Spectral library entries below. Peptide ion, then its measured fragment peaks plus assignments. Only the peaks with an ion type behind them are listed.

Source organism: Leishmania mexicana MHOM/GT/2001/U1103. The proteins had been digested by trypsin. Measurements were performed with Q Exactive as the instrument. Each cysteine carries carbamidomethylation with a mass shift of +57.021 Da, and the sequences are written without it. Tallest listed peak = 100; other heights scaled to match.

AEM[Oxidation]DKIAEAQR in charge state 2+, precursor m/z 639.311
101.071;4 (Q immonium)
102.055;11 (E immonium)
112.087;5 (R-NH3 immonium)
158.093;5 (y1-NH3)
173.092;29 (a2)
175.119;50 (y1)
201.087;36 (b2)
244.130;11 (internal-DK)
263.068;11 (internal-M[Oxidation]D)
348.120;8 (b3)
374.214;29 (y3)
391.168;4 (internal-M[Oxidation]DK)
408.240;8 (y7^2+)
503.258;19 (y4)
539.272;12 (y9^2+)
574.294;100 (y5)
607.314;40 (prec-CH4SO^2+)
687.378;83 (y6)
815.476;23 (y7)
930.499;29 (y8)
1013.532;13 (y9-CH4SO)
Confidence: 0.99

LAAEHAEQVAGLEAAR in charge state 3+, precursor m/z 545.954
143.118;13 (internal-VA-CO)
157.134;21 (a2)
158.093;4 (y1-NH3)
171.113;7 (internal-VA)
175.119;29 (y1)
185.129;12 (b2)
209.104;6 (internal-HA)
300.165;3 (y3-NH3)
317.193;24 (y3)
320.133;4 (internal-AEH-H2O)
338.145;12 (internal-AEH)
371.191;2 (internal-AGLE)
409.184;11 (internal-AAEH)
425.707;6 (b8^2+)
446.237;48 (y4)
522.267;7 (b5)
559.321;16 (y5)
593.303;12 (b6)
616.342;100 (y6)
687.379;87 (y7)
722.347;28 (b7)
786.447;14 (y8)
850.409;50 (b8)
949.478;3 (b9)
1043.551;9 (y10)
1114.576;7 (y11)
Confidence: 0.99